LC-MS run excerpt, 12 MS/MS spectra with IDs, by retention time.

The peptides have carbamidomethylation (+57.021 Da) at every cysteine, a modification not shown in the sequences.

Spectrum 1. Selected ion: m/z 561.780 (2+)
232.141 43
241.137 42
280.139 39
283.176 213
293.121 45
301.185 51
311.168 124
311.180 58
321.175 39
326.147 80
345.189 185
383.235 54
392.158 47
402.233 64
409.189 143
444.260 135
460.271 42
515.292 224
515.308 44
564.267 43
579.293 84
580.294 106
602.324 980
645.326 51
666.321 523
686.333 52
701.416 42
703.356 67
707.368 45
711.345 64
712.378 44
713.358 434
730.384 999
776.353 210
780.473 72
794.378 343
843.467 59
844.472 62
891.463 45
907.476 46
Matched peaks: 311.168 b4-H2O; 345.189 y3-CH4SO; 392.158 y3-NH3; 409.189 y3; 444.260 y4-CH4SO; 515.292 y5-CH4SO; 579.293 y5; 602.324 y6-CH4SO; 666.321 y6; 730.384 y7-CH4SO; 794.378 y7; 843.467 y8-CH4SO; 844.472 y8-CH4SO M+1; 907.476 y8
Proposed sequence: GGTLQSAVSM[Oxidation]R
Conf.: almost certain, 99%
Chemical formula: C44H79N15O17S; Bond coverage: 5 of 10; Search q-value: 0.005; Measured neutral mass: 1121.545 Da

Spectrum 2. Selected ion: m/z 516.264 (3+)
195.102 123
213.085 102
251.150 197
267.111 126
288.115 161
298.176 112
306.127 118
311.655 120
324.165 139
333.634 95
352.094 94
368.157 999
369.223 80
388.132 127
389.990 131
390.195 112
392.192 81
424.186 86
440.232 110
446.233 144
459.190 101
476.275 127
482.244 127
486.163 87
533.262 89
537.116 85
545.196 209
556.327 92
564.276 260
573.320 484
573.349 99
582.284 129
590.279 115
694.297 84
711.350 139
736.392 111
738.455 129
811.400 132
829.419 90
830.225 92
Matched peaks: 213.085 b2-H2O; 368.157 b3; 476.275 y4; 564.276 b5-H2O; 573.320 y5; 582.284 b5; 736.392 y6; 811.400 b7
Proposed sequence: TEHITQTYPDITK
Conf.: highly likely, 90%
Chemical formula: C68H107N17O24; Bond coverage: 5 of 12; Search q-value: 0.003; Measured neutral mass: 1545.770 Da

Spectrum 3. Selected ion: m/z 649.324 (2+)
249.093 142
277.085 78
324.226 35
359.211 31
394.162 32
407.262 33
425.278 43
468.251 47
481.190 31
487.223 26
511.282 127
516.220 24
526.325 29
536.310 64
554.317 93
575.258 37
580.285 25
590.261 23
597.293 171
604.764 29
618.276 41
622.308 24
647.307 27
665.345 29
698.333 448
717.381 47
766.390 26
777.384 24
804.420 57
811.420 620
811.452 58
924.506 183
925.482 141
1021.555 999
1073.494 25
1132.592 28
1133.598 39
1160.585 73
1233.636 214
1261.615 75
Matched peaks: 249.093 a2; 277.085 b2; 324.226 int. PII; 394.162 int. TEY; 425.278 int. PIIT; 468.251 y4; 481.190 int. TEYS; 487.223 b4; 511.282 y9²⁺; 536.310 b5-CH4SO; 554.317 int. PIITE; 597.293 y5; 698.333 y6; 717.381 int. PIITEY; 811.420 y7; 924.506 y8; 1021.555 y9; 1132.592 y10-H2O; 1133.598 y10-H2O M+1
Proposed sequence: M[Oxidation]EPIITEYSAK
Conf.: almost certain, 99%
Chemical formula: C57H92N12O20S; Bond coverage: 6 of 10; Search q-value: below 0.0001; Measured neutral mass: 1296.633 Da

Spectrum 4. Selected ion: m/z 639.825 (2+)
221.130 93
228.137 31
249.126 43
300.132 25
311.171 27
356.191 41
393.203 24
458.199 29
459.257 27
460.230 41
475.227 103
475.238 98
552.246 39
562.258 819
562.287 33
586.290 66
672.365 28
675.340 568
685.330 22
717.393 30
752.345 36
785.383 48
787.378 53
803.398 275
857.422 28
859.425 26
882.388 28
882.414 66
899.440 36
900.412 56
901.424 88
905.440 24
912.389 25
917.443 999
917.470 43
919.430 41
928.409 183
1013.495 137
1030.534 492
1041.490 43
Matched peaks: 221.130 a2; 249.126 b2; 356.191 int. INQ; 393.203 y7-H2O²⁺; 458.199 y4-NH3; 475.227 y4; 562.258 y5; 586.290 b5-H2O; 675.340 y6; 717.393 b6; 785.383 y7-H2O; 803.398 y7; 899.440 y8-H2O; 900.412 y8-NH3; 917.443 y8; 1013.495 y9-NH3; 1030.534 y9
Proposed sequence: TFINQISGENR
Conf.: almost certain, 99%
Chemical formula: C54H87N17O19; Bond coverage: 6 of 10; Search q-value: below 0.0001; Measured neutral mass: 1277.635 Da

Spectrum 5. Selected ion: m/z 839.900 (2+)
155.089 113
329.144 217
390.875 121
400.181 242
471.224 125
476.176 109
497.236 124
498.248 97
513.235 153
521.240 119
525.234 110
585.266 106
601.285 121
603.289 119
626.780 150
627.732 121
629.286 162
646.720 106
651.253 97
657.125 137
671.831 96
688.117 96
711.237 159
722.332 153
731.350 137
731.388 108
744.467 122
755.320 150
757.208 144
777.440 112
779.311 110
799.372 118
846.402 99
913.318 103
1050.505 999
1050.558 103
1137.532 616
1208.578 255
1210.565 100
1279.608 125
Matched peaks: 329.144 b3; 400.181 b4; 471.224 b5; 525.234 b6-NH3; 629.286 b7; 731.350 y14-NH3²⁺; 755.320 y6; 1050.505 y9; 1137.532 y10; 1208.578 y11; 1279.608 y12
Proposed sequence: AEQAAASPVVCYAADR
Conf.: highly likely, 90%
Chemical formula: C70H111N21O25S; Bond coverage: 6 of 15; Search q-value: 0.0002; Measured neutral mass: 1677.785 Da

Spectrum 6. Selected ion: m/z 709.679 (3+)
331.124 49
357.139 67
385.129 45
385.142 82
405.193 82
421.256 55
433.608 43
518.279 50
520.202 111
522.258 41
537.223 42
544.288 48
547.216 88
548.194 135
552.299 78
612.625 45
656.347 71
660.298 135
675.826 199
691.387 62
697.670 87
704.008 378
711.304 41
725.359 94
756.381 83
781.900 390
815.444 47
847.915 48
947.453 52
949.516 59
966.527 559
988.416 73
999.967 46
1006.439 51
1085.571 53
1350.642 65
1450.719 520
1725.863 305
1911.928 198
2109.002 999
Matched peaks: 331.124 b3; 385.129 b4-NH3; 405.193 y3; 518.279 y4; 547.216 b5-H2O; 548.194 b5-NH3; 552.299 y9²⁺; 660.298 b6-H2O; 675.826 y11²⁺; 704.008 p-NH3³⁺; 725.359 y12²⁺; 756.381 y6; 781.900 y13²⁺; 947.453 y16-H2O²⁺; 949.516 y8-NH3; 966.527 y8; 999.967 y17²⁺; 1006.439 b9-H2O; 1085.571 y9-H2O; 1350.642 y11; 1725.863 y14; 1911.928 y16
Proposed sequence: QSDAYLVSCHPLTHLEEK
Conf.: almost certain, 99%
Chemical formula: C92H143N25O31S; Bond coverage: 12 of 17; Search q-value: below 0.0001; Measured neutral mass: 2126.015 Da

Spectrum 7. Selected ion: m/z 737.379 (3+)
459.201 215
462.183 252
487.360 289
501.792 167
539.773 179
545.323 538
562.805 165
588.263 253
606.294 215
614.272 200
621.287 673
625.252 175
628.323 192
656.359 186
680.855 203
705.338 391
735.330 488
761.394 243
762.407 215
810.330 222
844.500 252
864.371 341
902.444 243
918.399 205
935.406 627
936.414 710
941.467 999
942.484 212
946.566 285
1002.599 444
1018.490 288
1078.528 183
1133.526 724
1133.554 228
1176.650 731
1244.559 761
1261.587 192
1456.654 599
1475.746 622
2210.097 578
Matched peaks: 459.201 b8-H2O²⁺; 487.360 y4; 501.792 y9²⁺; 588.263 b5; 735.330 b6; 844.500 y7; 864.371 b7; 918.399 b8-NH3; 935.406 b8; 936.414 b8 M+1; 1002.599 y9; 1176.650 y11
Proposed sequence: NTDKEFEAVSSGTEVELVKK
Conf.: highly likely, 90%
Chemical formula: C95H156N24O36; Bond coverage: 8 of 19; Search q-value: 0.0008; Measured neutral mass: 2209.115 Da

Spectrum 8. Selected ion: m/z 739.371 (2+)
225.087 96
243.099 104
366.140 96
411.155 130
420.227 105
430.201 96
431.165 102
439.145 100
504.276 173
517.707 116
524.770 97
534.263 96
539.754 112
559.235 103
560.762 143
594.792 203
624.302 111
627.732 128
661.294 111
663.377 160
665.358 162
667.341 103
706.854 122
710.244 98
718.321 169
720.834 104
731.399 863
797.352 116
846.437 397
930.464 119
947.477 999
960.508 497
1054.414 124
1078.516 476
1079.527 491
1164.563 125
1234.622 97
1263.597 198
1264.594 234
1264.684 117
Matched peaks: 504.276 y4; 731.399 y6; 947.477 y8; 1078.516 y9; 1079.527 y9 M+1; 1263.597 y11; 1264.594 y11 M+1
Proposed sequence: TLGQMTDQVSEIR
Conf.: highly likely, 95%
Chemical formula: C60H104N18O23S; Bond coverage: 5 of 12; Measured neutral mass: 1476.727 Da

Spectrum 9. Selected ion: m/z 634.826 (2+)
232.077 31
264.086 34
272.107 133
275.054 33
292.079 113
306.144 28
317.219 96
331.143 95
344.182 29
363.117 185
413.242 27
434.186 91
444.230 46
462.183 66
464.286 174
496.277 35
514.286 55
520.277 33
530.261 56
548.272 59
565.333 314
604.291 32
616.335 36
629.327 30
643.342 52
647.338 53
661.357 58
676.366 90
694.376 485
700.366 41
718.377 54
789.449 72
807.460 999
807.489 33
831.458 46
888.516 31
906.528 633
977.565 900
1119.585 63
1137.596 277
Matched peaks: 264.086 a2; 292.079 b2; 306.144 int. TFG; 317.219 y3; 331.143 int. CAV; 344.182 int. IET; 363.117 b3; 413.242 int. AVIE; 434.186 a4; 444.230 int. CAVI; 462.183 b4; 464.286 y4; 565.333 y5; 676.366 y6-H2O; 694.376 y6; 789.449 y7-H2O; 807.460 y7; 888.516 y8-H2O; 906.528 y8; 977.565 y9; 1119.585 y10-H2O; 1137.596 y10
Proposed sequence: MCAVIETFGIK
Conf.: almost certain, 99%
Chemical formula: C56H93N13O16S2; Bond coverage: 8 of 10; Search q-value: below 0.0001; Measured neutral mass: 1267.637 Da

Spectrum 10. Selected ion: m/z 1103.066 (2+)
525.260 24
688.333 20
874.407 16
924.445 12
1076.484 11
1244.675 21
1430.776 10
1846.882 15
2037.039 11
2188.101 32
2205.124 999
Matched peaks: 525.260 b5; 688.333 b6; 1076.484 b10; 1244.675 y12; 1430.776 y14; 1846.882 b18; 2037.039 y19; 2205.124 p
Proposed sequence: APLQDYSSVDSGLGEEVVVLK
Conf.: highly likely, 90%
Chemical formula: C97H157N23O35; Bond coverage: 7 of 20; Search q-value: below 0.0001; Measured neutral mass: 2204.117 Da

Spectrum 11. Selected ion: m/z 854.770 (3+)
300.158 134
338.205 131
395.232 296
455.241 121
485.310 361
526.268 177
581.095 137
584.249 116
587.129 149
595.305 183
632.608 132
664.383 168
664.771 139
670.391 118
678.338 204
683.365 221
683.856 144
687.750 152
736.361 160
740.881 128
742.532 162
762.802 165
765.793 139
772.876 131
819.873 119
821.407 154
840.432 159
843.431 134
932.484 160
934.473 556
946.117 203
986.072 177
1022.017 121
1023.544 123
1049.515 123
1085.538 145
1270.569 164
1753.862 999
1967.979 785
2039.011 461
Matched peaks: 300.158 int. LGE; 338.205 b3; 395.232 b4; 485.310 y5; 526.268 y10-NH3²⁺; 595.305 b6; 678.338 b7-H2O; 683.365 y13²⁺; 740.881 y14²⁺; 1753.862 y16; 1967.979 y18; 2039.011 y19
Proposed sequence: [Gln->pyro-Glu]-QLLGEATIICDPSLHFSPDPAGIK
Conf.: highly likely, 90%
Chemical formula: C115H180N28O36S; Bond coverage: 8 of 23; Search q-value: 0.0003; Measured neutral mass: 2561.288 Da

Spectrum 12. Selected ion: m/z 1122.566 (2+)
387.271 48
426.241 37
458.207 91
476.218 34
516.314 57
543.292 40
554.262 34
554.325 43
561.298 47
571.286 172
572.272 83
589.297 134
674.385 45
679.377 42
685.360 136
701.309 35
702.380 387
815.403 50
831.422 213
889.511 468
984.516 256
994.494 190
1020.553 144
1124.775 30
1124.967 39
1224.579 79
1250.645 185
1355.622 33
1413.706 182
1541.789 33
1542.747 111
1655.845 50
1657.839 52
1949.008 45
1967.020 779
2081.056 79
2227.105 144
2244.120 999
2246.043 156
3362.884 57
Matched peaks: 387.271 y3; 458.207 b4-H2O; 476.218 b4; 516.314 y4; 561.298 y9²⁺; 571.286 b5-H2O; 572.272 b5-NH3; 589.297 b5; 674.385 a6; 679.377 y5; 685.360 b6-NH3; 702.380 b6; 831.422 b7; 889.511 y7; 994.494 b8; 1020.553 y8; 1224.579 b10; 1250.645 y10; 1355.622 b11; 1413.706 y11; 1542.747 y12; 1655.845 y13; 1949.008 y16-H2O; 1967.020 y16; 2081.056 y17; 2244.120 p
Proposed sequence: YNPTLIEYETMPIYELVR
Conf.: almost certain, 99%
Chemical formula: C104H158N22O31S; Bond coverage: 13 of 17; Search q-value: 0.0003; Measured neutral mass: 2243.117 Da

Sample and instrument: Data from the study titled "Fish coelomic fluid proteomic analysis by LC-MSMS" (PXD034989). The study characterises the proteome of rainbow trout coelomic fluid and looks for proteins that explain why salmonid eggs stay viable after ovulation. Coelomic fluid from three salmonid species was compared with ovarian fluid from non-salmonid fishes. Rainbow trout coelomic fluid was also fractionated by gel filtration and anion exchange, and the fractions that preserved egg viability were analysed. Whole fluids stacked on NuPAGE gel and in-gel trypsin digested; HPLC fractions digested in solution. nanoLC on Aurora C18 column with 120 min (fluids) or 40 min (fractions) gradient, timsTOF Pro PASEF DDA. Proteolytic enzyme: trypsin. Analysis was carried out on timsTOF Pro.